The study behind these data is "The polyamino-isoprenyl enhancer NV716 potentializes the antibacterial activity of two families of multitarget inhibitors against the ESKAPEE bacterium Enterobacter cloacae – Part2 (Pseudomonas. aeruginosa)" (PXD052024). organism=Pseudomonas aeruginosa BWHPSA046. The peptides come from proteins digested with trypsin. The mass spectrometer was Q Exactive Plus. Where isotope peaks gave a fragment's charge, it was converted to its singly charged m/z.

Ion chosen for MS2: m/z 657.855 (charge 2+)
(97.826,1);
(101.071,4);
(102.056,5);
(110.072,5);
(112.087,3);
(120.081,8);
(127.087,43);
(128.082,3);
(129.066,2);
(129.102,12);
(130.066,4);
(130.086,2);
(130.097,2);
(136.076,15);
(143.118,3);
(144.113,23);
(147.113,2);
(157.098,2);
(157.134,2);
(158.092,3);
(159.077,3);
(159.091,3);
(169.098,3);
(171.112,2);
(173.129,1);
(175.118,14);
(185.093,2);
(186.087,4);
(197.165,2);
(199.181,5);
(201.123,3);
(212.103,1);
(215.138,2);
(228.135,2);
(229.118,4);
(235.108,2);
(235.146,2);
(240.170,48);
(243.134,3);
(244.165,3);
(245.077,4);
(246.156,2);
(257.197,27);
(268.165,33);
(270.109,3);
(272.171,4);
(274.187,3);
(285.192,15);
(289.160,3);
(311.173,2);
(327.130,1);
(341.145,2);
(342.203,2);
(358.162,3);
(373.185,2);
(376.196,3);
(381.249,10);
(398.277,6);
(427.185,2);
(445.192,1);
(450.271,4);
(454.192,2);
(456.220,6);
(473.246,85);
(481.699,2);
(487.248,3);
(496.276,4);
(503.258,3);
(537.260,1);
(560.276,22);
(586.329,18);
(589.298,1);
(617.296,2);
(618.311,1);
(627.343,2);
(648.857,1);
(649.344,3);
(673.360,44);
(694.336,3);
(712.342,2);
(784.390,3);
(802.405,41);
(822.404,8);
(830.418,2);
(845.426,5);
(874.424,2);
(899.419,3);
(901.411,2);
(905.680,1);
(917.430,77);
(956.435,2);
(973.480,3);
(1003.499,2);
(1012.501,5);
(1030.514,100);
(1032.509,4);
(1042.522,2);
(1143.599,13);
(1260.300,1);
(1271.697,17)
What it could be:
1. K(+43.01)LLDESLPSNR	90%
Molecular formula: C55H95N17O20
Calculated mass: 1313.6939 Da
Intensity explained: 64%
Bonds covered: 10 of 10
Precursor neutral mass: 1313.695 Da
Stretches of unproven order: none
Explained peaks: 175.118 is y1 | 289.160 is y2 | 376.196 is y3 | 473.246 is y4 | 586.329 is y5 | 673.360 is y6 | 802.405 is y7 | 917.430 is y8 | 1030.514 is y9 | 1143.599 is y10 | 285.192 is b2 | 398.277 is b3 | 158.092 is y1-NH3 | 456.220 is y4-NH3 | 784.390 is y7-H2O | 899.419 is y8-H2O | 1012.501 is y9-H2O | 268.165 is b2-NH3 | 381.249 is b3-NH3 | 496.276 is b4-NH3 | 144.113 is a1 | 257.197 is a2 | 649.344 is precursor-NH3²⁺ | 157.098 is int PS-CO | 173.129 is int SL-CO | 185.093 is int PS | 201.123 is int SL | 229.118 is int LD | 245.077 is int DE | 342.203 is int LLD | 358.162 is int LDE | 445.192 is int LDES | 102.056 is immonium E | 112.087 is immonium R-NH3